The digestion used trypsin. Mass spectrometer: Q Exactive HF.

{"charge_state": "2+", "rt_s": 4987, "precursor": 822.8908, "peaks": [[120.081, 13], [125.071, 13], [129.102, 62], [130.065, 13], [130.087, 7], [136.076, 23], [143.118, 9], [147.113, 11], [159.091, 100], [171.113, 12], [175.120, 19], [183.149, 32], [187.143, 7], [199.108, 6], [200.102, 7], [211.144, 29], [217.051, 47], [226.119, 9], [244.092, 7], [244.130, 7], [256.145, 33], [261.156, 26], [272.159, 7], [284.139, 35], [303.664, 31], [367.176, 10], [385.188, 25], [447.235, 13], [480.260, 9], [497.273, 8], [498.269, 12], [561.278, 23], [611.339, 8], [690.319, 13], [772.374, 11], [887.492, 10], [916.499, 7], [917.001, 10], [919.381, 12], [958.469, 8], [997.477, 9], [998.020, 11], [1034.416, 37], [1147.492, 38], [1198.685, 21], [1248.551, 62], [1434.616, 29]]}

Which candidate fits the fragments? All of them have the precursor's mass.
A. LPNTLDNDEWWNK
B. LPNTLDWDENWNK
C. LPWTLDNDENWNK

LPWTLDNDENWNK (C). Matched fragment ions of the b and y series: 5 for A, 7 for B and 12 for C.

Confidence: 90%
Peak identities:
147.11	y1 +K
261.16	y2 +N
447.24	y3 +W
561.28	y4 +N
690.32	y5 +E
919.38	y7 +ND
1034.42	y8 +D
1147.49	y9 +L
1248.55	y10 +T
1434.62	y11 +W
211.14	b2 +LP
498.27	b4 +WT
129.10	y1-18
130.09	y1-17
244.13	y2-17
480.26	b4-18
183.15	a2
244.09	int(EN)
256.15	int(PW-28)
284.14	int(PW)
367.18	int(PWT-18)
385.19	int(PWT)
159.09	immonium W